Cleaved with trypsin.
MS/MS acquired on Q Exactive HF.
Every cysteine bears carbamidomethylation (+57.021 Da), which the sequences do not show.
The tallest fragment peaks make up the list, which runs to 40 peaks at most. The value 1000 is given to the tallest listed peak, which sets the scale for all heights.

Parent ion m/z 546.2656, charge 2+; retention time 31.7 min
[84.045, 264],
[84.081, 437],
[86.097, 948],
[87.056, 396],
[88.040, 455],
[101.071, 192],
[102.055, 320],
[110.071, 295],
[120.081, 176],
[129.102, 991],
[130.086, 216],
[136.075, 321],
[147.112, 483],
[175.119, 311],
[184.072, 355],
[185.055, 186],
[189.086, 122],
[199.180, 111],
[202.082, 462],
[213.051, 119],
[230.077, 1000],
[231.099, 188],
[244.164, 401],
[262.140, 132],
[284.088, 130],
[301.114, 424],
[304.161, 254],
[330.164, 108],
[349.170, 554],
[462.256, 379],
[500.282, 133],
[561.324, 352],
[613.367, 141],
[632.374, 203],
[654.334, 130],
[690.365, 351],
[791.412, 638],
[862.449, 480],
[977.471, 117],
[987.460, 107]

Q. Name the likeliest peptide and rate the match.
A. NDATEVLSDK (prob. 99%)

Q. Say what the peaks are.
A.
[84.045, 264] [imm E-H2O],
[84.081, 437] [imm K-NH3],
[86.097, 948] [imm L/I],
[87.056, 396] [a1],
[88.040, 455] [imm D],
[101.071, 192] [unassigned],
[102.055, 320] [imm E],
[110.071, 295] [unassigned],
[120.081, 176] [unassigned],
[129.102, 991] [y1-H2O],
[130.086, 216] [y1-NH3],
[136.075, 321] [unassigned],
[147.112, 483] [y1],
[175.119, 311] [unassigned],
[184.072, 355] [unassigned],
[185.055, 186] [unassigned],
[189.086, 122] [unassigned],
[199.180, 111] [unassigned],
[202.082, 462] [a2],
[213.051, 119] [b2-NH3],
[230.077, 1000] [b2],
[231.099, 188] [unassigned],
[244.164, 401] [unassigned],
[262.140, 132] [y2],
[284.088, 130] [b3-NH3],
[301.114, 424] [b3],
[304.161, 254] [unassigned],
[330.164, 108] [TEV internal],
[349.170, 554] [y3],
[462.256, 379] [y4],
[500.282, 133] [unassigned],
[561.324, 352] [y5],
[613.367, 141] [unassigned],
[632.374, 203] [unassigned],
[654.334, 130] [unassigned],
[690.365, 351] [y6],
[791.412, 638] [y7],
[862.449, 480] [y8],
[977.471, 117] [y9],
[987.460, 107] [unassigned]

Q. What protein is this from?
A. Tetraspanin (100121443, A0A7M7GA53), residues 113 to 122.

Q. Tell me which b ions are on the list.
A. b2 and b3.

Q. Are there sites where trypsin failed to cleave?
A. No missed cleavages.

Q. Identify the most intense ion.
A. m/z 230.077 corresponds to b2, i.e. the first 2 residues (ND), charge 1+.